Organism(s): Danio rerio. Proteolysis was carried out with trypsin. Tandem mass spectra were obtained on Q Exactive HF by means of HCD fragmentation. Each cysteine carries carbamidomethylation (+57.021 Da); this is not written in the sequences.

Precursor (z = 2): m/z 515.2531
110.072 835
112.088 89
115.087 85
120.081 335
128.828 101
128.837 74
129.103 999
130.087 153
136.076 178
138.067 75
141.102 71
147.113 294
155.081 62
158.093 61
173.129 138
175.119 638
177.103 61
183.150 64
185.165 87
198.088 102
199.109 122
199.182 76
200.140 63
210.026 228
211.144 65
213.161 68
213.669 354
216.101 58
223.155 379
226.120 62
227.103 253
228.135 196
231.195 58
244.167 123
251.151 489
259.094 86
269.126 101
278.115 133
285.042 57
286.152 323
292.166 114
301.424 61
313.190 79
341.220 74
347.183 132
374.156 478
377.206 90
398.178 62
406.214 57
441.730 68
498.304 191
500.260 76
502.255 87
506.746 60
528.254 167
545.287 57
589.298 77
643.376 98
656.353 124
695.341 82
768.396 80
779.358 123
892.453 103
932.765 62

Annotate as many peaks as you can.
374.16 = y3 +PEE | 502.26 = y4 +K | 779.36 = y6 +NY | 892.45 = y7 +L | 251.15 = b2 +HL | 528.25 = b4 +NY | 656.35 = b5 +K | 377.21 = b6++ +P | 441.73 = b7++ +E | 259.09 = y2-H2O | 347.18 = b3-H2O | 223.16 = a2 | 500.26 = a4 | 506.75 = parent-NH3++ | 110.07 = immonium H | 136.08 = immonium Y

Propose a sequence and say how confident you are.
HLNYKPEE, 0.99

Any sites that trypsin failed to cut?
No site was missed.

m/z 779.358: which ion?
Ion y6 is the peak at m/z 779.358: the last 6 residues (NYKPEE), charge 1+.

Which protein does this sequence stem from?
Unconventional myosin-Ic (myo1c, A5PF48), residues 664 to 671 (not unique: other genes encoding it, 1).

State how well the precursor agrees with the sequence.
From the calculated m/z, 515.2536, an error of -1.0 ppm follows.